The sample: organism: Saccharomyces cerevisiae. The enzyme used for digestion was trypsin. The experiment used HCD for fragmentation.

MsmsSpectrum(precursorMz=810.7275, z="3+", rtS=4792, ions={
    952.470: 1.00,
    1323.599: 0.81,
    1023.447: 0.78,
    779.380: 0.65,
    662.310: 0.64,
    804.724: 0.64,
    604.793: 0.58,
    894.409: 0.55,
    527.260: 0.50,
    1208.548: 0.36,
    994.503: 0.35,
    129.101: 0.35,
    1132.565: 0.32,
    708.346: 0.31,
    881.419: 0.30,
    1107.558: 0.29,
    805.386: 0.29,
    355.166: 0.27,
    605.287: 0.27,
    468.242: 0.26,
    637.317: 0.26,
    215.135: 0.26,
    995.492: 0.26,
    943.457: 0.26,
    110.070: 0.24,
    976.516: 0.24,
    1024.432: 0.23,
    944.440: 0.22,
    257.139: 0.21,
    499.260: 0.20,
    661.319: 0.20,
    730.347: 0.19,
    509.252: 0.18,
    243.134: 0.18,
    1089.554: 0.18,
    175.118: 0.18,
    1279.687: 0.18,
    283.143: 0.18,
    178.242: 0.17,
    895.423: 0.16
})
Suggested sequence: ELFHPEQLIN(+0.98)GKEDAANNYAR - possible
Neutral mass: 2429.161 Da
Peak assignments: 952.47 (y17++), 1323.60 (y12+), 1023.45 (y9+), 779.38 (y7+), 662.31 (y12++), 804.72 (precursor-H2O+++), 604.79 (y11++), 894.41 (y8+), 527.26 (b4+), 1208.55 (y11+), 994.50 (b8+), 708.35 (y6+), 881.42 (b7+), 637.32 (y5+), 215.14 (a2+), 943.46 (y17-H2O++), 110.07 (H immonium), 509.25 (b4-H2O+), 243.13 (b2+), 1089.55 (b9-H2O+), 175.12 (y1+), 895.42 (y16-NH3++)